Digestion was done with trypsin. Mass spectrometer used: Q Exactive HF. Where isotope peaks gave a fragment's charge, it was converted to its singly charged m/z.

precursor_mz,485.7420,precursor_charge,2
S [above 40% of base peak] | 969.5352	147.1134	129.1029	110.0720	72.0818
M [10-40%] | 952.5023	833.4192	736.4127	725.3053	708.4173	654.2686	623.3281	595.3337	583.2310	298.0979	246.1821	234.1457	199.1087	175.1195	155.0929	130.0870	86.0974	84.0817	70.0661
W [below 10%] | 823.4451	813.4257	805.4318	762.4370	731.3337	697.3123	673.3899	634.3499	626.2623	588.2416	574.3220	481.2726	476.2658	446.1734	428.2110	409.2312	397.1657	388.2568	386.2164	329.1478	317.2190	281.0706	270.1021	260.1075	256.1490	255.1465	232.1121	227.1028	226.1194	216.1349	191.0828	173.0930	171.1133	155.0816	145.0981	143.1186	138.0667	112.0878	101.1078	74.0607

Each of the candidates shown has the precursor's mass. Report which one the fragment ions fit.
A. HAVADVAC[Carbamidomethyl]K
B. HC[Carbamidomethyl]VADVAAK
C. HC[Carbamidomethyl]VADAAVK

Choice C (HC[Carbamidomethyl]VADAAVK).

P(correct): 0.99
Peak identities: Imm-V 72.0818, Imm-K-NH3 84.0817, Imm-K 101.1078, Imm-H 110.0720, y1-H2O 129.1029, y1-NH3 130.0870, VA-CO internal 143.1186, y1 147.1134, VA internal 171.1133, C[Carbamidomethyl]V-CO internal 232.1121, y2 246.1821, C[Carbamidomethyl]V internal 260.1075, a2 270.1021, b2 298.0979, y3 317.2190, ADAA internal 329.1478, y4 388.2568, b3 397.1657, C[Carbamidomethyl]VAD internal 446.1734, y6 574.3220, b5 583.2310, b6 654.2686, y7 673.3899, a7 697.3123, b7 725.3053, y8 833.4192